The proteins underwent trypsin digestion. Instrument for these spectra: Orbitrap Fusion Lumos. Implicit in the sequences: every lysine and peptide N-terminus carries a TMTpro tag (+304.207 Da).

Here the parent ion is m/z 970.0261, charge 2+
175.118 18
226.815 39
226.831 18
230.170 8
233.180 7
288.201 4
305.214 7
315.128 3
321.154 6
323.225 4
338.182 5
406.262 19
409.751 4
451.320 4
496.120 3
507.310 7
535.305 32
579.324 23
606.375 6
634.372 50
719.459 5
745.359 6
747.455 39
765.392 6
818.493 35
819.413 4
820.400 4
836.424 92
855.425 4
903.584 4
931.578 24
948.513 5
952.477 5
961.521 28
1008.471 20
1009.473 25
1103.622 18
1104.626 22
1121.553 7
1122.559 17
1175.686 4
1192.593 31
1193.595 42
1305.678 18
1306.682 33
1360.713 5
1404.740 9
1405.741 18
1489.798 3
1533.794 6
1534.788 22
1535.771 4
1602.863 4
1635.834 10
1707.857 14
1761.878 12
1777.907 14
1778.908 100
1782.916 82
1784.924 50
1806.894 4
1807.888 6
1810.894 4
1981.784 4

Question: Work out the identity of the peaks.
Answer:
  175.118 y(1)
  305.214 whole tag
  315.128 int. GEQ
  321.154 y(2)-NH3
  338.182 y(2)
  406.262 b(1)
  507.310 a(2)
  535.305 b(2)
  579.324 y(4)
  606.375 a(3)
  634.372 b(3)
  719.459 a(4)
  747.455 b(4)
  765.392 y(6)
  818.493 b(5)
  836.424 y(7)
  903.584 a(6)
  931.578 b(6)
  1008.471 y(9)
  1009.473 y(9) isotope
  1103.622 b(8)
  1104.626 b(8) isotope
  1121.553 y(10)
  1192.593 y(11)
  1193.595 y(11) isotope
  1305.678 y(12)
  1404.740 y(13)
  1533.794 y(14)

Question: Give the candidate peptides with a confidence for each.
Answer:
- TEVIALGDAGEQLYR - 99%

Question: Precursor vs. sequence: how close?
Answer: The theoretical value, m/z 970.0264, yields a relative error of -0.3 ppm.

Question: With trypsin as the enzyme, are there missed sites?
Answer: None were missed.

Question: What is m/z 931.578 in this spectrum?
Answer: That peak, m/z 931.578, is b(6): the first 6 residues (TEVIAL), charge 1+.

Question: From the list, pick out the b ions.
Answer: b1, b2, b3, b4, b5, b6 and b8.